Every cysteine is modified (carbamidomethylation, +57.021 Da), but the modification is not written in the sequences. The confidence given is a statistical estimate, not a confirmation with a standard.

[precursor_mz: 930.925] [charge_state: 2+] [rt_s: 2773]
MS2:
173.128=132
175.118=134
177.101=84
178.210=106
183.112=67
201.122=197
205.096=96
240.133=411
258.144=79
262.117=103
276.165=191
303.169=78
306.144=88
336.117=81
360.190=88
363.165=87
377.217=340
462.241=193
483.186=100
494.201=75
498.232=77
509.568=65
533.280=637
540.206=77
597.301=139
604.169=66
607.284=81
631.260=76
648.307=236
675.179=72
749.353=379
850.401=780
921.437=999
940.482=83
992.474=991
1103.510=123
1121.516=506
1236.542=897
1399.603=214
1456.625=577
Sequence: VTGFGYDEAATTDAWTR (prob. 0.99)
PTMs: none
Monoisotopic mass: 1859.8326 Da
Cleavages seen: 14 of 16
Neutral mass: 1859.835 Da
Order not fixed by the main ion series: V1-T2, G5-Y6
Ions assigned: [(173.128, "a2"), (175.118, "y1"), (177.101, "int(GF-CO)"), (183.112, "b2-H2O"), (201.122, "b2"), (205.096, "int(GF)"), (240.133, "b3-H2O"), (258.144, "b3"), (262.117, "int(GFG)"), (276.165, "y2"), (306.144, "int(TGF)"), (336.117, "int(GYD)"), (363.165, "int(TGFG)"), (483.186, "int(FGYD)"), (533.280, "y4"), (607.284, "b6-H2O"), (648.307, "y5"), (749.353, "y6"), (850.401, "y7"), (921.437, "y8"), (992.474, "y9"), (1103.510, "y10-H2O"), (1121.516, "y10"), (1236.542, "y11"), (1399.603, "b14"), (1456.625, "y13")]

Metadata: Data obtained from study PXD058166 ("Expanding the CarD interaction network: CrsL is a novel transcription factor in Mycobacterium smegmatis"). Source organism: Mycolicibacterium smegmatis. Recorded for this sample: material: cells; genotype: CarD-FLAG; treatment: anhydrotetracycline induction; dose: 1 ng/mL anhydrotetracycline; time: stationary phase (24 h); medium: Middlebrook 7H9 with 0.2% glycerol and 0.05% Tween 80; extract: anti-FLAG immunoprecipitation eluate. The proteins were cleaved with trypsin. Setup: Orbitrap Fusion Lumos, HCD.